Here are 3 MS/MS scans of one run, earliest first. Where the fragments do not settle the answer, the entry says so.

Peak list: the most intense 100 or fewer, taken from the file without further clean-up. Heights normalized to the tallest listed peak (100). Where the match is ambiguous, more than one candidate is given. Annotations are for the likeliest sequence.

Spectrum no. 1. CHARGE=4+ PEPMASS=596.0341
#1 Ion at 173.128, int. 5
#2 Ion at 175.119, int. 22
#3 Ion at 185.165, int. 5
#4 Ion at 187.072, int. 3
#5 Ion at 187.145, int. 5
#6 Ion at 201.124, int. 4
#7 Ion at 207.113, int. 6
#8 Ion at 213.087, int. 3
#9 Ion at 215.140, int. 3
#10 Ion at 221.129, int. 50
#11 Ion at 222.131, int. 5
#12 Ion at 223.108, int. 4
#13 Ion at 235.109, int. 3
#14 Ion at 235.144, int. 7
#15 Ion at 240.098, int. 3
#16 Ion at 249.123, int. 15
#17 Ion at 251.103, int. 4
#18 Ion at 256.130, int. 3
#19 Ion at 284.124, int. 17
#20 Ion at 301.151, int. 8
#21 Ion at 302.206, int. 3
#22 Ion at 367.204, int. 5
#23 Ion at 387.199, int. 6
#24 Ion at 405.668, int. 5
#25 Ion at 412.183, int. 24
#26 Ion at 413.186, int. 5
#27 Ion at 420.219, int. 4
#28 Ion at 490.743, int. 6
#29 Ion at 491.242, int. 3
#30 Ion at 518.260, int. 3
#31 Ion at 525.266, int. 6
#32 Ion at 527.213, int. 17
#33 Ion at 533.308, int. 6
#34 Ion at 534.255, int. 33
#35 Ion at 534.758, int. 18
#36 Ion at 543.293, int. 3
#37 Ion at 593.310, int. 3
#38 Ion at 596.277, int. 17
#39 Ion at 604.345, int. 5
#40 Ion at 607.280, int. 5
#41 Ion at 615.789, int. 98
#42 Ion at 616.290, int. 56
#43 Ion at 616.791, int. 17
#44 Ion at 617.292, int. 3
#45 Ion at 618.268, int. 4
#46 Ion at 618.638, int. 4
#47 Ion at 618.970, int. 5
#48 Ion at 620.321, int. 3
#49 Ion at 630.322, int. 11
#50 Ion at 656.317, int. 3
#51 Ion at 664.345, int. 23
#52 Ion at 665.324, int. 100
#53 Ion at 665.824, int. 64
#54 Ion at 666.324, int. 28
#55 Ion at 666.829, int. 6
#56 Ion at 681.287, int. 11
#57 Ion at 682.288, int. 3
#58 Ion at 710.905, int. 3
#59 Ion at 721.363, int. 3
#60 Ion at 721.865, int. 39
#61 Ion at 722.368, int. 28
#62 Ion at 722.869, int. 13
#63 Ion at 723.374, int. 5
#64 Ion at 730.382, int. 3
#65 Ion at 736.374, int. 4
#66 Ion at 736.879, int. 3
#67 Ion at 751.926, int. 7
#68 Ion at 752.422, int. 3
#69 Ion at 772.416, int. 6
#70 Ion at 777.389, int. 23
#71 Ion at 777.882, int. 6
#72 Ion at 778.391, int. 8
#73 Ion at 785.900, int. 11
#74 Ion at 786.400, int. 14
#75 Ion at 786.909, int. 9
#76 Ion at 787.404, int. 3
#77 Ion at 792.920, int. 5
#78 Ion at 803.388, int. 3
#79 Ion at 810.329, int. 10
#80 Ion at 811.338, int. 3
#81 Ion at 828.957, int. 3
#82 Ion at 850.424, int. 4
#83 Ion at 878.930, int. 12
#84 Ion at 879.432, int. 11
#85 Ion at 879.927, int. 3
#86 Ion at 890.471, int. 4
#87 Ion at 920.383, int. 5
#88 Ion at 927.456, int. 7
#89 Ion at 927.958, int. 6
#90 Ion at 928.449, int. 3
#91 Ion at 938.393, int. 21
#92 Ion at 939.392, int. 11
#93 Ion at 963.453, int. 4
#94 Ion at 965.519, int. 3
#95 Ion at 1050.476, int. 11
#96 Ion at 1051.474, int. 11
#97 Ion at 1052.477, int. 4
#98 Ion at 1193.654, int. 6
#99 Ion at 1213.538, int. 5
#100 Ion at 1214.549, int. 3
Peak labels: y(1) at 175.119 | y(6) at 664.345 | y(8)^2 at 490.743 | y(9)^2 at 534.255 | y(10)^2 at 615.789 | y(11)^2 at 665.324 | y(12)^2 at 721.865 | y(13)^2 at 785.900 | y(14)^2 at 850.424 | y(15)^2 at 878.930 | y(16)^2 at 927.456 | y(16)^3 at 618.638 | b(2) at 249.123 | b(3) at 412.183 | b(4) at 527.213 | b(6) at 681.287 | b(7) at 810.329 | b(8) at 938.393 | b(9) at 1051.474 | y(8)-NH3 at 963.453 | y(9)-NH3 at 1050.476 | y(10)-NH3 at 1213.538 | y(10)-NH3^2 at 607.280 | y(11)-H2O^2 at 656.317 | y(13)-NH3^2 at 777.389 | b(8)-H2O at 920.383 | a(2) at 221.129 | internal GE at 187.072 | internal DP at 213.087 | internal YS-CO at 223.108 | internal YS at 251.103 | internal PGE at 284.124 | internal PGEQI at 525.266 | a(2) isotope at 222.131 | b(3) isotope at 413.186 | y(8)^2 isotope at 491.242 | y(9)^2 isotope at 534.758 | y(10)^2 isotope at 616.290 | y(10)^2 2nd isotope at 616.791 | y(10)^2 3rd isotope at 617.292 | y(16)^3 isotope at 618.970 | y(11)^2 isotope at 665.824 | y(11)^2 2nd isotope at 666.324 | y(11)^2 3rd isotope at 666.829 | b(6) isotope at 682.288 | y(12)^2 isotope at 722.368 | y(12)^2 2nd isotope at 722.869 | y(12)^2 3rd isotope at 723.374 | y(13)^2 isotope at 786.400 | b(7) isotope at 811.338 | y(15)^2 isotope at 879.432 | y(15)^2 2nd isotope at 879.927 | y(16)^2 isotope at 927.958 | b(8) isotope at 939.392 | b(9) isotope at 1052.477 | y(10)-NH3 isotope at 1214.549
Best hit: TFYDPGEQIVYSC(+57.02)RPGYTAR via the M+1 peak 0.99
Modified residues: carbamidomethylation on C13; Molecular formula: C106H154N28O33S; Monoisotopic mass: 2379.0954 Da; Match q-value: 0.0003

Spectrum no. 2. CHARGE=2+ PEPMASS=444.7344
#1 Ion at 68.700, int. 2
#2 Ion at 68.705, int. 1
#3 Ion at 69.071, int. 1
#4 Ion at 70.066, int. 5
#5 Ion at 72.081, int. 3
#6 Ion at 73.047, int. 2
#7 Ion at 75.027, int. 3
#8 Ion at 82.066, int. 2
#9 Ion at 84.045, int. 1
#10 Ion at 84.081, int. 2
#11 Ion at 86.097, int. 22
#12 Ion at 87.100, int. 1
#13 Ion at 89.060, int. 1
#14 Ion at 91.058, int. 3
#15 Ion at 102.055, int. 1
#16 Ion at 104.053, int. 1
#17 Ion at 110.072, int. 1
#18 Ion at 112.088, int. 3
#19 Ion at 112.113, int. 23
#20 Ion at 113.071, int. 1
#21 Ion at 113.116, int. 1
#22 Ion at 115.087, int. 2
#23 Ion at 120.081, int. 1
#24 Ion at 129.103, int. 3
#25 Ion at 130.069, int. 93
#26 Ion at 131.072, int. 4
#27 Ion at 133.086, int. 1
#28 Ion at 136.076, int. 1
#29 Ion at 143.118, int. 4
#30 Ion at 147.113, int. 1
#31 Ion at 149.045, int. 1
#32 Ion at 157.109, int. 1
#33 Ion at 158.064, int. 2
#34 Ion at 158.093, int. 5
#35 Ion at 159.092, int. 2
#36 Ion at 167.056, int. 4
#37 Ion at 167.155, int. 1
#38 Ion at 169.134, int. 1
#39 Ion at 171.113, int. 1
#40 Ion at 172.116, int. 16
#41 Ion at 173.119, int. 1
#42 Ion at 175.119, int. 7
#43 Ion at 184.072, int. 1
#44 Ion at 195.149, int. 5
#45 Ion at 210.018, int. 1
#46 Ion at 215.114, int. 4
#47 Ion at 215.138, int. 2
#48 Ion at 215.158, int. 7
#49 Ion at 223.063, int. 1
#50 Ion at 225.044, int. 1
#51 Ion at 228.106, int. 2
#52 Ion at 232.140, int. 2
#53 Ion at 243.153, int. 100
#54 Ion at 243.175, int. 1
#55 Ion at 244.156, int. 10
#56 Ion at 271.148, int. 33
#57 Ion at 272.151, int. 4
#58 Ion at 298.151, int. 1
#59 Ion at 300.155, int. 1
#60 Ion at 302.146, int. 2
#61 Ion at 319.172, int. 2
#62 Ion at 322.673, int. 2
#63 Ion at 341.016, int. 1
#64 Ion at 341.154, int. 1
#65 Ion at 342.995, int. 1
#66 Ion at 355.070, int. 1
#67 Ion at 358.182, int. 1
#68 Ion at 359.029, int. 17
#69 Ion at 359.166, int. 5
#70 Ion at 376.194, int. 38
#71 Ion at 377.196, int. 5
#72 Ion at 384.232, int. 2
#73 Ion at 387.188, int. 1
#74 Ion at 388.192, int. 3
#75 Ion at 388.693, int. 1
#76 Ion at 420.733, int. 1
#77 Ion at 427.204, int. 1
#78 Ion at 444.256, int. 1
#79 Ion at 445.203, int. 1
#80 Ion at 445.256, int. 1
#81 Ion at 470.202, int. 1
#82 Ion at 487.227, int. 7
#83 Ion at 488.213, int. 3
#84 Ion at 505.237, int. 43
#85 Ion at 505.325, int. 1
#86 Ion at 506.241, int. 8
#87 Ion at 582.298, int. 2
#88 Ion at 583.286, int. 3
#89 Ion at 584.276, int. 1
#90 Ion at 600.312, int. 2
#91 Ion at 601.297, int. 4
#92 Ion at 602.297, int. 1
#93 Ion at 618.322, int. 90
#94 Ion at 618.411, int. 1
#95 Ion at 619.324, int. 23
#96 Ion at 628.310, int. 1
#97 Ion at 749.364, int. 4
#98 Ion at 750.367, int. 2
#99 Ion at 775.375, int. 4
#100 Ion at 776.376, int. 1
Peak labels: y(1) at 175.119 | y(2) at 232.140 | y(3) at 319.172 | y(4) at 376.194 | y(5) at 505.237 | y(6) at 618.322 | y(7) at 749.364 | b(2) at 271.148 | b(3) at 384.232 | y(1)-H2O at 157.109 | y(1)-NH3 at 158.093 | y(2)-NH3 at 215.114 | y(3)-NH3 at 302.146 | y(4)-H2O at 358.182 | y(4)-NH3 at 359.166 | y(5)-H2O at 487.227 | y(5)-NH3 at 488.213 | y(6)-H2O at 600.312 | y(6)-NH3 at 601.297 | a(1) at 112.113 | a(2) at 243.153 | internal LEG at 300.155 | internal LEGS at 387.188 | E-H2O immonium at 84.045 | L/I immonium at 86.097 | E immonium at 102.055 | M immonium at 104.053 | R-NH3 immonium at 112.088 | L/I immonium isotope at 87.100 | a(1) isotope at 113.116 | a(2) isotope at 244.156 | b(2) isotope at 272.151 | y(4) isotope at 377.196 | y(5) isotope at 506.241 | y(6)-NH3 isotope at 602.297 | y(6) isotope at 619.324 | y(7) isotope at 750.367
Best hit: (+26.02)-IMLEGSGR 0.85
Modified residues: an acetaldehyde adduct on the N-terminus; Monoisotopic mass: 887.4535 Da; Precursor mass error: +0.9 ppm; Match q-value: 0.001

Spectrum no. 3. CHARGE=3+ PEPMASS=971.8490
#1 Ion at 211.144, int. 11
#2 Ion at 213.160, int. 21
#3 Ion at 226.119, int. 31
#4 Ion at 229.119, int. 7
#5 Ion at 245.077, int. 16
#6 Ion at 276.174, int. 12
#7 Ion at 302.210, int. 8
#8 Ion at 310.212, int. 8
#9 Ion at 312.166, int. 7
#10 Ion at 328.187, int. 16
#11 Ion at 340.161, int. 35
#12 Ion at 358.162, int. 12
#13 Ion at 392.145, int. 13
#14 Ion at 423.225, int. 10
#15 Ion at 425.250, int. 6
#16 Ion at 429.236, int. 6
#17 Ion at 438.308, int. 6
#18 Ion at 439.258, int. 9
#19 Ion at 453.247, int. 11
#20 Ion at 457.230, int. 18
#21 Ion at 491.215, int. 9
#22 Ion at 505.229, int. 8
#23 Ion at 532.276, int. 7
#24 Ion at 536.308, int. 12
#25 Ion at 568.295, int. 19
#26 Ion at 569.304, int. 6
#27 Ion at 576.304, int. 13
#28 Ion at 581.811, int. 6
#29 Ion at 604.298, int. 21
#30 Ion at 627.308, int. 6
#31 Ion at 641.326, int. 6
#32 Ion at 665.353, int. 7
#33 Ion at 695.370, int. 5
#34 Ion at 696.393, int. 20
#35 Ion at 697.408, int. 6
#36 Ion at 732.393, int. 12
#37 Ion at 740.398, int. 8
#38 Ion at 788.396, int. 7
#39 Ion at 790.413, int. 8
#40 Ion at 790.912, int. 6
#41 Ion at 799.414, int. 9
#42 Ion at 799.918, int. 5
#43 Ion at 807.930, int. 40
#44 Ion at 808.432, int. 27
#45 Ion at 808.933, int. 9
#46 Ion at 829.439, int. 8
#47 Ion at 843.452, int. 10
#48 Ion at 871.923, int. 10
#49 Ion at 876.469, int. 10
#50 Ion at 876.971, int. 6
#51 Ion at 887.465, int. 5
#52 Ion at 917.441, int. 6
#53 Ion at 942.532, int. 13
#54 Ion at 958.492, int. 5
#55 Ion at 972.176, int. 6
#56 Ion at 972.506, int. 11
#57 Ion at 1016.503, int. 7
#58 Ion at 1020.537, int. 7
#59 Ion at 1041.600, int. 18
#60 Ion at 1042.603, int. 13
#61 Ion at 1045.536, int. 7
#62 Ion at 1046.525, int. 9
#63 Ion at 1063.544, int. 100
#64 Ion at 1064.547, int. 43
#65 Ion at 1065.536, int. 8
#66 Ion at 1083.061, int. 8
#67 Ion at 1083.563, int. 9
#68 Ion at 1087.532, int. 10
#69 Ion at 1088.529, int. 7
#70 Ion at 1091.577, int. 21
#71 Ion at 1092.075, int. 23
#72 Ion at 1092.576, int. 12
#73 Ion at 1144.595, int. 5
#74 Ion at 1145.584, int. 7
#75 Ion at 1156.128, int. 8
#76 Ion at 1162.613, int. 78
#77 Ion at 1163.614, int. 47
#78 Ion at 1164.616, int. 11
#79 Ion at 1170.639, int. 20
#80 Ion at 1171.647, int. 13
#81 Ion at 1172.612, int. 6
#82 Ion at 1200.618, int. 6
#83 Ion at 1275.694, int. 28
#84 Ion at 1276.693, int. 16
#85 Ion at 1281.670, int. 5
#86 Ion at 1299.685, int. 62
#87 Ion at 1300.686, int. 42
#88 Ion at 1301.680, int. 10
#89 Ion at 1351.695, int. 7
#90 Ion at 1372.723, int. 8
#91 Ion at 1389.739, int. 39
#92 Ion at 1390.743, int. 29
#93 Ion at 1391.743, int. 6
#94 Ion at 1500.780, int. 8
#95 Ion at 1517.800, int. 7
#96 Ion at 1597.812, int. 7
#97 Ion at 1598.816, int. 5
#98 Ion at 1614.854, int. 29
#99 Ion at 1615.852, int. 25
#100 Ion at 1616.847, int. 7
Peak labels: -
Best hit: no peptide assigned

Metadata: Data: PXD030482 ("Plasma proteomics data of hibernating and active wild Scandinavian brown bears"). Taxon: Ursus arctos arctos. Sample details: material: blood plasma (EDTA); extract: 50K MWCO filter permeate. The protease here was trypsin. Acquisition details: instrument Q Exactive HF, fragmentation HCD.